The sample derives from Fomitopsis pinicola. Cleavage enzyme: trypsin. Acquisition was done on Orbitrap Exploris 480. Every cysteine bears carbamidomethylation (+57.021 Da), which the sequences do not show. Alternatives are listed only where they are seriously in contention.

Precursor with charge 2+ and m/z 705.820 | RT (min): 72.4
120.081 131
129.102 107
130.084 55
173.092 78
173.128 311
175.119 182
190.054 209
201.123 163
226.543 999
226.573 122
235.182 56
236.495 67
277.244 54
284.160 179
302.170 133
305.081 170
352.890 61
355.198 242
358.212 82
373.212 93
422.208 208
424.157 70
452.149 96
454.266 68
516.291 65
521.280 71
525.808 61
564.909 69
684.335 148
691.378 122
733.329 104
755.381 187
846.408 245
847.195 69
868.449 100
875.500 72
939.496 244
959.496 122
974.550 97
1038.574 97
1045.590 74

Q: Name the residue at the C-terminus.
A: The residue is arginine (R).

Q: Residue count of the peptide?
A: It contains 11 residues.

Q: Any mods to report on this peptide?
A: Yes. Reportable: acetylation on the N-terminus and oxidation on M1.

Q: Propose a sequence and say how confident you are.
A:
  (+42.01)-M(+15.99)DFLLNQSNDR (confidence 99%)

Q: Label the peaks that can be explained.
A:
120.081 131 imm(F)
129.102 107 unknown
130.084 55 unknown
173.092 78 unknown
173.128 311 unknown
175.119 182 y1
190.054 209 b1
201.123 163 unknown
226.543 999 unknown
226.573 122 unknown
235.182 56 unknown
236.495 67 unknown
277.244 54 unknown
284.160 179 unknown
302.170 133 unknown
305.081 170 b2
352.890 61 unknown
355.198 242 unknown
358.212 82 unknown
373.212 93 unknown
422.208 208 unknown
424.157 70 a3
452.149 96 b3
454.266 68 unknown
516.291 65 unknown
521.280 71 unknown
525.808 61 unknown
564.909 69 unknown
684.335 148 unknown
691.378 122 unknown
733.329 104 y6
755.381 187 unknown
846.408 245 y7
847.195 69 unknown
868.449 100 unknown
875.500 72 unknown
939.496 244 unknown
959.496 122 y8
974.550 97 unknown
1038.574 97 unknown
1045.590 74 unknown
Looks chimeric with: SITAVAIAYVM(+15.99)QK (2+, m/z 705.89): b2 = 201.123, b3 = 302.170, b4 = 373.212, y3 = 422.208, y4 = 521.280, y6 = 755.381, y8 = 939.496, y9 = 1038.574